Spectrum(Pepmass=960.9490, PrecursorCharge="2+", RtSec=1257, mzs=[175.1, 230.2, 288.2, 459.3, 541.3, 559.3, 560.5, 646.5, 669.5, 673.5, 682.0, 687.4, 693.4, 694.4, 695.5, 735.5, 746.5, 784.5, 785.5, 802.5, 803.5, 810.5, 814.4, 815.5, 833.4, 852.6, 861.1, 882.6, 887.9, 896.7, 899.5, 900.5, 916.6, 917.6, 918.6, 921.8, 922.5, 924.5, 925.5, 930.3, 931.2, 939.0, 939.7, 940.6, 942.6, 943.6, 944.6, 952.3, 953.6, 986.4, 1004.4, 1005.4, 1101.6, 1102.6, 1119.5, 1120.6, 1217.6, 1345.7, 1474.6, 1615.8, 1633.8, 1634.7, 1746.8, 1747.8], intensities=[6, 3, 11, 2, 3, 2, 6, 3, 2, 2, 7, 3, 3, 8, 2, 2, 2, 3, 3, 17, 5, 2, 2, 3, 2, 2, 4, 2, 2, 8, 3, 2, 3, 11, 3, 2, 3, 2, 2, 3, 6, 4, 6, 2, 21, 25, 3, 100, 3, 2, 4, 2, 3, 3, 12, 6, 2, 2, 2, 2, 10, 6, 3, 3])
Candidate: EATKEQDSDDRTQEIR [0.99]
Matched intensity: 60% | Precursor neutral mass: 1919.883 Da
Identified fragments: 952.3 is precursor-H2O++, 802.5 is y6 or b7, 1119.5 is b10 or y9, 288.2 is y2, 917.6 is y7, 1633.8 is b14, 896.7 is y15++, 682.0 is y11++, 1634.7 is b14 isotope, 175.1 is y1, 861.1 is y14++, 1004.4 is b9, 646.5 is y5, 1746.8 is b15, 1747.8 is b15 isotope, 687.4 is b6, 541.3 is b5-H2O, 918.6 is y7 isotope, 899.5 is y7-H2O, 1005.4 is b9 isotope, 559.3 is b5, 1474.6 is y12-NH3, 1345.7 is y11-NH3, 1217.6 is y10-NH3, 986.4 is b9-H2O, 1615.8 is b14-H2O, 669.5 is b6-H2O

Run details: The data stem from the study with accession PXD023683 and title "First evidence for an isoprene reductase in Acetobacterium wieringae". Experimental condition: organism: enrichment culture (Acetobacterium wieringae and Comamonas sp.); material: cells; medium: H2/bicarbonate minimal medium; treatment: no isoprene; time: 10 days. Enzyme used for proteolysis: trypsin. The mass spectrometer used was Orbitrap Fusion Lumos, with HCD as the fragmentation method. Expect fragment mass errors of up to 0.5 m/z.